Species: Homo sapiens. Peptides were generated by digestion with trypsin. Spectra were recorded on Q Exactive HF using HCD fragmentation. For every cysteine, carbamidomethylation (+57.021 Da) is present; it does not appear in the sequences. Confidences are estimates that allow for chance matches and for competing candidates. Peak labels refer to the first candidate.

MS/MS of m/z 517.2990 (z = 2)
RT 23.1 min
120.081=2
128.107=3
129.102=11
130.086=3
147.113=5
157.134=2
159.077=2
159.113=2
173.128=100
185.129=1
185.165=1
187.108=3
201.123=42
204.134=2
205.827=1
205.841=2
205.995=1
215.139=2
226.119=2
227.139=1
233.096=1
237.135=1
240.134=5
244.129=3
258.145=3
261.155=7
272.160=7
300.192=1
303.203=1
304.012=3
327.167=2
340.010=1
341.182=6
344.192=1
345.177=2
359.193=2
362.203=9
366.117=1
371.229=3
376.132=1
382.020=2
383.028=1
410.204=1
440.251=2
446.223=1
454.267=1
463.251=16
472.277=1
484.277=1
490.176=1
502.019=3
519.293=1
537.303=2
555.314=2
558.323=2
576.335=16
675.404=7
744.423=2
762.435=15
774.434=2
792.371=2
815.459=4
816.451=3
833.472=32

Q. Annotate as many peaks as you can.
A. 147.113 is y1 +K, 261.155 is y2 +N, 362.203 is y3 +T, 463.251 is y4 +T, 576.335 is y5 +L, 675.404 is y6 +V, 762.435 is y7 +S, 833.472 is y8 +A, 201.123 is b2 +SL, 272.160 is b3 +A, 359.193 is b4 +S, 129.102 is y1-H2O, 130.086 is y1-NH3, 244.129 is y2-NH3, 344.192 is y3-H2O, 345.177 is y3-NH3, 446.223 is y4-NH3, 558.323 is y5-H2O, 744.423 is y7-H2O, 815.459 is y8-H2O, 816.451 is y8-NH3, 341.182 is b4-H2O, 440.251 is b5-H2O, 173.128 is a2, 157.134 is internal LA-CO, 159.077 is internal AS, 159.113 is internal SV-CO, 185.129 is internal LA, 187.108 is internal SV, 215.139 is internal LT, 240.134 is internal ASV-H2O, 258.145 is internal ASV, 300.192 is internal SVL, 371.229 is internal LASV

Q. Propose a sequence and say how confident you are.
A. SLASVLTTNK, probability 0.99

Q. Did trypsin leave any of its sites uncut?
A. None were missed.

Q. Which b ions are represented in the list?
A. b2, b3 and b4.